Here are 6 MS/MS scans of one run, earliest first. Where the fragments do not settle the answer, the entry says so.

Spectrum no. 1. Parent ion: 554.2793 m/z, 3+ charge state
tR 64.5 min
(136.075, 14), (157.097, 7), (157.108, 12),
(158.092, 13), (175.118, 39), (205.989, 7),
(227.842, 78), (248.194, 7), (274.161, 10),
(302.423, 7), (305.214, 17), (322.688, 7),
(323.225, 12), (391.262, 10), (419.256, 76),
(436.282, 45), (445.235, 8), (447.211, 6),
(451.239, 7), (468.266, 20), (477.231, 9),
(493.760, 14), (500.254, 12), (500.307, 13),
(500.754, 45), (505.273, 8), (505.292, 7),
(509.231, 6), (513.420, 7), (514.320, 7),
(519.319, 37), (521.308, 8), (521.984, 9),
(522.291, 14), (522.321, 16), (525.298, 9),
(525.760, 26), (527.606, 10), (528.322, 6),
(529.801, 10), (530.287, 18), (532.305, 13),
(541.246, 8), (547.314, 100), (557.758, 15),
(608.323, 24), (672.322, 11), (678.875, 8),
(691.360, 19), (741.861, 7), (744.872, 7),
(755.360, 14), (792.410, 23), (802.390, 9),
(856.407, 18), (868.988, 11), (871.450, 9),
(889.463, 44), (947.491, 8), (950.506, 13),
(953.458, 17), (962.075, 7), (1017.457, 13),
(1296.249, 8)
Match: [+304.2071]-NQPPTM[+15.9949]GM[+15.9949]GHVR [secure, 99%]
Intensity explained: 46%
Assignments: 547.314 (b2+); 419.256 (b1+); 175.118 (y1+); 519.319 (a2+); 525.760 (y10-CH4SO++); 608.323 (y6-CH4SO+); 468.266 (y4+); 856.407 (y8-CH4SO+); 530.287 (b2-NH3+); 305.214 (whole tag); 953.458 (y9-CH4SO+); 557.758 (y10++); 755.360 (y7-CH4SO+); 1017.457 (y9+); 158.092 (y1-NH3+); 157.108 (y1-H2O+); 672.322 (y6+); 391.262 (a1+); 477.231 (y9-CH4SO++); 451.239 (y4-NH3+); 509.231 (y9++)

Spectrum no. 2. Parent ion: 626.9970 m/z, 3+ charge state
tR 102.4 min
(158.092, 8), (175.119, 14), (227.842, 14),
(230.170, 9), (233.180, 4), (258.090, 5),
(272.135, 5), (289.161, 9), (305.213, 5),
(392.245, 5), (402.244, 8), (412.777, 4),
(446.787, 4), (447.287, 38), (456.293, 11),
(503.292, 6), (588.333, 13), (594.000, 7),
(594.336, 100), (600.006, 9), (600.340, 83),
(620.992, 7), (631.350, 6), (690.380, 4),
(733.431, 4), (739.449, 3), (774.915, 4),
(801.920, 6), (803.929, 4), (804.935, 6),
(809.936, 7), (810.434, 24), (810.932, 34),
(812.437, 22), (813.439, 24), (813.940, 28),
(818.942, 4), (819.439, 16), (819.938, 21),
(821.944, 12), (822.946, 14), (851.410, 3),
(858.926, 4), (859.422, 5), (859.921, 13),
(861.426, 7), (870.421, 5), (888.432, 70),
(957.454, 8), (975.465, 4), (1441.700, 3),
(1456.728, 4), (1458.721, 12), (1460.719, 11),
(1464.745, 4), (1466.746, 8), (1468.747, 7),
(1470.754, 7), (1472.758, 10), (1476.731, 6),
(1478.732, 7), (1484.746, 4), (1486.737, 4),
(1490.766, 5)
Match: [+304.2071]-SK[+304.2071]S[+79.9663]PC[+57.0215]QTLGGR [secure, 99%]
Intensity explained: 38%
Assignments: 594.336 (parent-H3PO4+++); 888.432 (y8+); 447.287 (b3-H3PO4++); 175.119 (y1+); 1460.719 (b7-NH3+); 289.161 (y3+); 402.244 (y4+); 158.092 (y1-NH3+); 957.454 (y9-H3PO4+); 620.992 (parent-H2O+++); 503.292 (y5+); 631.350 (y6+); 305.213 (whole tag); 272.135 (y3-NH3+); 870.421 (y8-H2O+); 392.245 (b1+); 690.380 (b7-H3PO4++); 412.777 (b2++)

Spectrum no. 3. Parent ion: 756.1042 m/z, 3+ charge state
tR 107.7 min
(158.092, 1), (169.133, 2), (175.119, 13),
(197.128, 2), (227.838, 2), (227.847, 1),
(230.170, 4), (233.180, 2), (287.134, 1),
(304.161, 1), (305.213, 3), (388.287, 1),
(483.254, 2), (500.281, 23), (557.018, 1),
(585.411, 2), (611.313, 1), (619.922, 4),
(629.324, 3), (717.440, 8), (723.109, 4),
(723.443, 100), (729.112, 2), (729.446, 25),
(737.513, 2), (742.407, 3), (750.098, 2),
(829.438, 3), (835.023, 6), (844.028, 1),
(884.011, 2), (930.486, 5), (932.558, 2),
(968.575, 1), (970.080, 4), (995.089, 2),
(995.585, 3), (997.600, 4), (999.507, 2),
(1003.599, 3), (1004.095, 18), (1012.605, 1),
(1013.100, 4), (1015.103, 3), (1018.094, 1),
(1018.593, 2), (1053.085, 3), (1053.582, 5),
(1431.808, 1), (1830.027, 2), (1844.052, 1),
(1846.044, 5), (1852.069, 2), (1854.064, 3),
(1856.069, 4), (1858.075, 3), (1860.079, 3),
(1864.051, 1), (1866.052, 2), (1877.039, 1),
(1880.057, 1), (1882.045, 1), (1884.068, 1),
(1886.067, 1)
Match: [+304.2071]-K[+304.2071]K[+304.2071]S[+79.9663]TSLEPVER [secure, 99%]
Intensity explained: 59%
Assignments: 723.443 (parent-H3PO4+++); 500.281 (y4+); 175.119 (y1+); 835.023 (b7-H3PO4++); 930.486 (y8+); 1846.044 (b8-H2O+); 997.600 (b10-H3PO4++); 619.922 (b3-H3PO4++); 305.213 (whole tag); 629.324 (y5+); 742.407 (y6+); 829.438 (y7+); 999.507 (y9-H3PO4+); 750.098 (parent-H2O+++); 483.254 (y4-NH3+); 585.411 (b2++); 169.133 (int PV-CO); 737.513 (b1+); 884.011 (b7++); 197.128 (int PV); 304.161 (y2+); 1431.808 (y10-H3PO4+); 611.313 (y5-H2O+); 287.134 (y2-NH3+); 158.092 (y1-NH3+)

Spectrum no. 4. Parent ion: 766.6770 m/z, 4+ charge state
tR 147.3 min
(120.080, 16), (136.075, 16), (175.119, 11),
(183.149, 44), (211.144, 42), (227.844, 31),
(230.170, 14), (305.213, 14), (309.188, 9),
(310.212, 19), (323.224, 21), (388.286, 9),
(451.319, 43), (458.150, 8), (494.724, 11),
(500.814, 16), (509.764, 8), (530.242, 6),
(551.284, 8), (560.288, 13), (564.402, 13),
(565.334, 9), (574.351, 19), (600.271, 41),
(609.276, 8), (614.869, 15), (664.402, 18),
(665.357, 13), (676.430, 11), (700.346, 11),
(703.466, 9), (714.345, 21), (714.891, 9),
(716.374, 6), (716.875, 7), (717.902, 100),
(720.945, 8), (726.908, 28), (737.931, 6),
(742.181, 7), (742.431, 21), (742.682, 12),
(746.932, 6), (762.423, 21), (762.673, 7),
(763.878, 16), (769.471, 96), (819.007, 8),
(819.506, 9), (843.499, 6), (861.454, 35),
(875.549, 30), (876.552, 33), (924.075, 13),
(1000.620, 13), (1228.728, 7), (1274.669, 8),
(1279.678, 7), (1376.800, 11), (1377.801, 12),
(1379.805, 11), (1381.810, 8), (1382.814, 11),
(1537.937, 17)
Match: [+304.2071]-RSS[+79.9663]SGEAGTPLVPIVVEPARPGAK[+304.2071] [uncertain, 50%]; [+304.2071]-RS[+79.9663]SSGEAGTPLVPIVVEPARPGAK[+304.2071] [uncertain, 40%]; [+304.2071]-RSSS[+79.9663]GEAGTPLVPIVVEPARPGAK[+304.2071] [outside chance, 5%]
The site of the modification is ambiguous.
Assignments under the best match: 769.471 (y12++); 183.149 (int PL-CO); 451.319 (y1+); 211.144 (int PL); 600.271 (b9-H2O++); 875.549 (y14++); 762.423 (parent-NH3++++); 714.345 (b11++); 742.431 (parent-H3PO4++++ M+1); 310.212 (int PLV); 664.402 (y10++); 1537.937 (y12+); 763.878 (b12++); 500.814 (y7++); 614.869 (y9++); 305.213 (whole tag); 924.075 (y15++); 1000.620 (y7+); 665.357 (b11-H3PO4++); 560.288 (b9-H3PO4++); 742.682 (parent-H3PO4++++ M+2); 494.724 (b6++); 676.430 (y4+); 714.891 (b12-H3PO4++); 565.334 (y8++); 309.188 (b3-H3PO4++); 819.506 (y13++ M+1); 720.945 (y11++); 509.764 (b8-H3PO4++); 609.276 (b9++); 819.007 (y13++); 742.181 (parent-H3PO4++++); 762.673 (parent-NH3++++ M+1); 1228.728 (y9+); 530.242 (b7++)

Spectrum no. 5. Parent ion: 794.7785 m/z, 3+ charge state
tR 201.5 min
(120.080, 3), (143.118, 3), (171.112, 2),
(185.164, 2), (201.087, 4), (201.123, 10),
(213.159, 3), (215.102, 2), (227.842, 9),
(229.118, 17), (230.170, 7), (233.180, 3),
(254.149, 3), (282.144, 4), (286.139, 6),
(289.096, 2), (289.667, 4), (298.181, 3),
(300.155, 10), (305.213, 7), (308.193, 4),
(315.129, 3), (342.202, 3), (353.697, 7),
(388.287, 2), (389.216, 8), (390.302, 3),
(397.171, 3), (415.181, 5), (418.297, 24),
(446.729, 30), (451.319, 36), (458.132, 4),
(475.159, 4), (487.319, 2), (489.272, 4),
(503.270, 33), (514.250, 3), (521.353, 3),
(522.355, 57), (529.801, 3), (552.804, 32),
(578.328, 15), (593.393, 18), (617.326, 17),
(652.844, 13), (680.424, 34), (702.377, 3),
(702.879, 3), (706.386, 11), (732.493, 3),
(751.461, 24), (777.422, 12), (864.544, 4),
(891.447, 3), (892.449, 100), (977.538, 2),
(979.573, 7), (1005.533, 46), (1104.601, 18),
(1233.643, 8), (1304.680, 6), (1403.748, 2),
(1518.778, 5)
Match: [+304.2071]-IC[+57.0215]QADIVEAVDIASAAK[+304.2071] [secure, 99%]
Intensity explained: 71%
Assignments: 892.449 (b5+); 522.355 (y2+); 1005.533 (b6+); 451.319 (y1+); 680.424 (y4+); 418.297 (b1+); 751.461 (y5+); 1104.601 (b7+); 593.393 (y3+); 229.118 (int DI); 578.328 (b2+); 777.422 (b4+); 706.386 (b3+); 300.155 (int ADI); 201.123 (int DI-CO); 1233.643 (b8+); 305.213 (whole tag); 979.573 (y7+); 1304.680 (b9+); 286.139 (int AVD); 415.181 (int EAVD); 1518.778 (b11+); 475.159 (int C[+57.0215]QAD); 201.087 (int EA); 864.544 (y6+); 342.202 (int IVE); 390.302 (a1+); 143.118 (int AV-CO); 315.129 (int QAD); 213.159 (int IV); 215.102 (int VD); 977.538 (a6+); 289.096 (int C[+57.0215]Q); 185.164 (int IV-CO); 171.112 (int AV); 1403.748 (b10+)

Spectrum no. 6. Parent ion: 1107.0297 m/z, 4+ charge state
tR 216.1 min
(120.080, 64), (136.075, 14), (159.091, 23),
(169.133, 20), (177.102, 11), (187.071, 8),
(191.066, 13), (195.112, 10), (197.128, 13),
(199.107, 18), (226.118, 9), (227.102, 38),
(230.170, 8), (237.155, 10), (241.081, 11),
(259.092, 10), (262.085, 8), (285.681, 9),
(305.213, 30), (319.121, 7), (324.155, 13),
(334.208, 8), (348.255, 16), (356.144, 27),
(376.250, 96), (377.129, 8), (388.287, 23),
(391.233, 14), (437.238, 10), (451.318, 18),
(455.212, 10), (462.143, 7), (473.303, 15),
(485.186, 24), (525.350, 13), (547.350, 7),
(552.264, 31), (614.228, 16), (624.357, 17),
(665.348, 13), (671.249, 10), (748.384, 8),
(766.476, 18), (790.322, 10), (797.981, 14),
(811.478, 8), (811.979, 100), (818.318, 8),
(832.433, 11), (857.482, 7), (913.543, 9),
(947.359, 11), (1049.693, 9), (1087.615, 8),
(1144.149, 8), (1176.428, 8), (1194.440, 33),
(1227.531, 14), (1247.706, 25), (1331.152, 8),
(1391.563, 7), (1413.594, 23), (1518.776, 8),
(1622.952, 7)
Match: [+304.2071]-APPPVFYNK[+304.2071]PPEIDITC[+57.0215]WDADPVPEEEEGFEGGD [probable, 90%]
Intensity explained: 73%
Assignments: 811.979 (b9++); 376.250 (b1+); 120.080 (imm. F); 227.102 (int PE); 1194.440 (y11+); 552.264 (int PPEID); 305.213 (whole tag); 356.144 (int PEE); 485.186 (int PEEE); 159.091 (imm. W); 169.133 (int PV-CO); 199.107 (int PE-CO); 766.476 (b5+); 614.228 (int PEEEE); 348.255 (a1+); 473.303 (b2+); 391.233 (int PPPV); 136.075 (imm. Y); 197.128 (int PV); 665.348 (int PPEIDI); 324.155 (int PPE); 191.066 (y2+); 241.081 (int EE-H2O); 437.238 (int PPEI); 671.249 (int PEEEEG); 455.212 (int PEID); 259.092 (int EE); 195.112 (int PP); 913.543 (b6+); 1087.615 (b14++); 377.129 (y4+); 1144.149 (b15++); 262.085 (int TC[+57.0215]); 1176.428 (y11-H2O+); 187.071 (int DA); 857.482 (int FYNK[+304.2071]); 462.143 (int C[+57.0215]WD); 547.350 (int NK[+304.2071]); 1622.952 (b9+)

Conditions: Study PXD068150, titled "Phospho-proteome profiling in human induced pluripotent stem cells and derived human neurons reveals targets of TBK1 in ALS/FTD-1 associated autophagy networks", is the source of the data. The biological material was derived from Homo sapiens. The proteins were cleaved with trypsin. The spectra were recorded with HCD fragmentation.